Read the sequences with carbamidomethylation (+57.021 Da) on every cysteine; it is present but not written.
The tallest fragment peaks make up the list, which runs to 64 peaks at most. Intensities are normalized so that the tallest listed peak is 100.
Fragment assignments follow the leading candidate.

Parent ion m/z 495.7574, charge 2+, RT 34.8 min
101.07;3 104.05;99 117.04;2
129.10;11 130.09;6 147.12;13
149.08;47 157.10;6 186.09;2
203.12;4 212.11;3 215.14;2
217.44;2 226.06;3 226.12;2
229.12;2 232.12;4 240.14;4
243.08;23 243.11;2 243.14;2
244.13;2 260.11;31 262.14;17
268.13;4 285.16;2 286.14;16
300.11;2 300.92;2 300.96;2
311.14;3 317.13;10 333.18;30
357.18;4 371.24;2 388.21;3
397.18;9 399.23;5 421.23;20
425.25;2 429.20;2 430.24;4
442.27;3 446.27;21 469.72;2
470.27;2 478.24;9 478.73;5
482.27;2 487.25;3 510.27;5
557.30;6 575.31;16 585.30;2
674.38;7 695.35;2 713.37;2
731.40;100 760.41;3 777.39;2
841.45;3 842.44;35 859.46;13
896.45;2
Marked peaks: immonium Q 101.07, immonium M 104.05, y(1)-H2O 129.10, y(1)-NH3 130.09, y(1) 147.12, GV internal 157.10, QG internal 186.09, EI-CO internal 215.14, VE internal 229.12, a(2) 232.12, b(2)-NH3 243.08, EI internal 243.14, y(2)-H2O 244.13, b(2) 260.11, y(2) 262.14, GVE-H2O internal 268.13, QGV internal 285.16, GVE internal 286.14, b(3)-NH3 300.11, b(3) 317.13, y(3) 333.18, GVEI internal 399.23, y(8)-H2O^2 421.23, EIAD internal 429.20, y(8)^2 430.24, y(4) 446.27, prec-NH3^2 487.25, y(5)-H2O 557.30, y(5) 575.31, y(6) 674.38, y(7) 731.40, y(8)-H2O 841.45, y(8)-NH3 842.44, y(8) 859.46
Best hit: MQGVEIADK
Posterior probability: 99%
Could also be: none
Modified residues: none
Theoretical neutral mass: 989.4852 Da
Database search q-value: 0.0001
Protein: DNA-directed RNA polymerase subunit beta' (rpoC, A0A1D2KGW4)
Location: 1057-1065
Residues whose order the peaks leave open: none

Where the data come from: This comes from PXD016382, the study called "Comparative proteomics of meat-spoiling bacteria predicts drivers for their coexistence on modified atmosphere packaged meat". The sample: material: bacterial cells; medium: meat simulation medium; time: exponential growth phase. The proteins were cleaved with trypsin. Data were collected with HCD fragmentation on Q Exactive HF-X.